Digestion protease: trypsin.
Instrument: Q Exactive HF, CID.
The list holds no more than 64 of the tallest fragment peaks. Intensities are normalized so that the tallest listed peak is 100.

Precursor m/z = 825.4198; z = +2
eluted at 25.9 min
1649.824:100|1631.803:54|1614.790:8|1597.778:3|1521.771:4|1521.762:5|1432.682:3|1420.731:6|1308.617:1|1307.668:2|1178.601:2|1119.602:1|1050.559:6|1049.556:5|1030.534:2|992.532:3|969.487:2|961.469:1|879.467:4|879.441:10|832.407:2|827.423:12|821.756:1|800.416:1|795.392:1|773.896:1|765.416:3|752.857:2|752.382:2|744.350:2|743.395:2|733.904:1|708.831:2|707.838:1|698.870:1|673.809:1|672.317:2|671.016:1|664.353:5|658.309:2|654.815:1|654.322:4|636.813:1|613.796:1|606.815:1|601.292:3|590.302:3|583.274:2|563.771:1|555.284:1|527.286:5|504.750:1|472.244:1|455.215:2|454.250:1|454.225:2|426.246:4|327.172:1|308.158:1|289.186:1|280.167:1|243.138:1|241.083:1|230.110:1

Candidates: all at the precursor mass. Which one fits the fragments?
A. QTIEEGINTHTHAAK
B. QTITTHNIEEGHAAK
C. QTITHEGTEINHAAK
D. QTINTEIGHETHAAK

The answer is A. Per candidate, the matched b and y ions number 16 for A, 7 for B, 7 for C and 9 for D.

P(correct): 0.99
Interpreted peaks:
parent 1649.824
y8 879.441
y13 1420.731
y10 isotope 1050.559
y6 664.353
y14 1521.762
y5 527.286
y10 1049.556
y4 426.246
y12++ 654.322
b5 601.292
b13 1432.682
y9 992.532
b12-H2O++ 672.317
b5-H2O 583.274
b4-NH3 455.215
y11 1178.601
y14-H2O++ 752.382
b6 658.309
b4-H2O 454.225
b4 472.244
b13-H2O++ 707.838
y3 289.186
b2 230.110